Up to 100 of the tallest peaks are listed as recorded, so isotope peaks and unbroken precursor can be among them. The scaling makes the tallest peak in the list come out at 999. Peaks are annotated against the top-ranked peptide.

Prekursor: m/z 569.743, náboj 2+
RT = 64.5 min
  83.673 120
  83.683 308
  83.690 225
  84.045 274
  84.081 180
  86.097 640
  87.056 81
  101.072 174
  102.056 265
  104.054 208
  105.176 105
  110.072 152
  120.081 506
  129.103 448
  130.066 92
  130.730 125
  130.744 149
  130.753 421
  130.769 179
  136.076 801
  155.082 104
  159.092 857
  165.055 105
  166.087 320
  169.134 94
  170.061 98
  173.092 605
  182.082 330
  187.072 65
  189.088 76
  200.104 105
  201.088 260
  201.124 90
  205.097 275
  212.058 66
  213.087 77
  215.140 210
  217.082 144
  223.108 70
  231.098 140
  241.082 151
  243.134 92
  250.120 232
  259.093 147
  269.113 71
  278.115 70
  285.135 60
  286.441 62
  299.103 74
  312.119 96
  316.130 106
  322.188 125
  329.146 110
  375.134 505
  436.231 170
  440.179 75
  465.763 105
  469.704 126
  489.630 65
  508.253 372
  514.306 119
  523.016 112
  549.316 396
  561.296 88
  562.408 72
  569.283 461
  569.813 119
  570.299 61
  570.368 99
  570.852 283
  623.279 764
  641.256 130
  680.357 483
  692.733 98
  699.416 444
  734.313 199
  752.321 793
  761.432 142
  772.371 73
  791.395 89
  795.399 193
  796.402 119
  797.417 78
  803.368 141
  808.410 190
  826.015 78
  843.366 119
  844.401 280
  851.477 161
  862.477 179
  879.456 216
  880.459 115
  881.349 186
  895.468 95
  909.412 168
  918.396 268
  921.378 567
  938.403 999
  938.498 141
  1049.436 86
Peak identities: 166.09 [y1], 322.19 [y2], 508.25 [y4], 623.28 [y5], 752.32 [y6], 938.40 [y7], 469.70 [y7 2+], 201.09 [b2], 734.31 [y6-H2O], 921.38 [y7-NH3], 1049.44 [y8-H2O], 173.09 [a2], 84.05 [imm(E-H2O)], 102.06 [imm(E)], 120.08 [imm(F)], 159.09 [imm(W)]
Top hit: AEWEDGERF
Estimated probability: 99%
Modifications: none
Monoisotopic mass: 1137.4727 Da
Matched intensity: 33%
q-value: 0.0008
Protein: Zinc finger SWIM domain-containing protein 8 (ZSWIM8, A7E2V4)
Protein positions: 6-14
Neutral mass: 1137.471 Da
Another precursor seems to contribute: EEAQMINRF (2+, m/z 569.27): 259.09 [b2], 436.23 [y3], 549.32 [y4], 680.36 [y5], 808.41 [y6], 879.46 [y7]

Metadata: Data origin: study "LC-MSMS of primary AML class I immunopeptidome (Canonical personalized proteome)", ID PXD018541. The specimen is from Homo sapiens. Sample details: material: xenograft tumor from NSG mouse; clinical group: acute myeloid leukemia; extract: MHC class I peptides. No protease was added before measurement. Data were collected on Q Exactive HF.